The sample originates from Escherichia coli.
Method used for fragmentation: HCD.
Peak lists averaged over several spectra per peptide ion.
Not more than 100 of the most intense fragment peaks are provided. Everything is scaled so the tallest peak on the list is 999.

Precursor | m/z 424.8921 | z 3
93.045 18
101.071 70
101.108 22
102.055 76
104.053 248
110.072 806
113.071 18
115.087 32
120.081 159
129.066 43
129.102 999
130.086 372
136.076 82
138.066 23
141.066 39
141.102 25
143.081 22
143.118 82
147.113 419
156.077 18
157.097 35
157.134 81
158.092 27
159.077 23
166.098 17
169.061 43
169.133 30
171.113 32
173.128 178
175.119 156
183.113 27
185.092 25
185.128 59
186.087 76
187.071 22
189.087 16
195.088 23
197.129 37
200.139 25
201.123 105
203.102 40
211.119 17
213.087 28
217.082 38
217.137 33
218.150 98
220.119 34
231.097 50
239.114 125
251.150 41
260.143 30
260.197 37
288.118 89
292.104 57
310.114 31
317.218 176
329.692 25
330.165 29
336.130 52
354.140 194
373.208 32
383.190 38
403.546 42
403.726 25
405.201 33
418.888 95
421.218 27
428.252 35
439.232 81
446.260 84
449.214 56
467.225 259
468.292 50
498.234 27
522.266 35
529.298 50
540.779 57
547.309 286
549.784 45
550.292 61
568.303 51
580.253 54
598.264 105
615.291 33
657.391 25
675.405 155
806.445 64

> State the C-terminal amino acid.
K = lysine.

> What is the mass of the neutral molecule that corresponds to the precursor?
Neutral mass = 3 × (m/z − 1.00728) = 1271.654 Da.

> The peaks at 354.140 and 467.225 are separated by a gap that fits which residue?
It works out to 113.085, which fits leucine or isoleucine (L/I) (residue mass 113.084).

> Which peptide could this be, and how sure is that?
#1 HTDIMKTEGLK 0.99

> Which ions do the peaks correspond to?
101.108 Imm-K, 102.055 Imm-E, 104.053 Imm-M, 110.072 Imm-H, 129.102 y1-H2O, 130.086 y1-NH3, 143.118 int GL-CO, 147.113 y1, 159.077 int EG-CO, 169.061 int EG-H2O, 171.113 int GL, 187.071 int EG, 189.087 int TD-CO, 203.102 int TE-CO, 211.119 a2, 213.087 int TE-H2O, 217.082 int TD, 231.097 int TE, 239.114 b2, 260.143 int MK, 260.197 y2, 288.118 int TEG, 317.218 y3, 329.692 y6-NH3++, 330.165 int TDI, 336.130 b3-H2O, 354.140 b3, 403.726 y7++, 405.201 b7-H2O++, 418.888 precursor-H2O+++, 428.252 y4-H2O, 439.232 a4, 446.260 y4, 449.214 b4-H2O, 467.225 b4, 498.234 b9-H2O++, 529.298 y5-H2O, 547.309 y5, 568.303 y10++, 580.253 b5-H2O, 598.264 b5, 657.391 y6-H2O, 675.405 y6, 806.445 y7

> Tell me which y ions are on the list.
y1, y2, y3, y4, y5, y6, y7 and y10.

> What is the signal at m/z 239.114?
The peak at m/z 239.114 is the ion b2, which here means the first 2 residues (HT), charge 1+.

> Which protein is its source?
Sulfate adenylyltransferase subunit 2 (cysD, P21156), residues 110 to 120.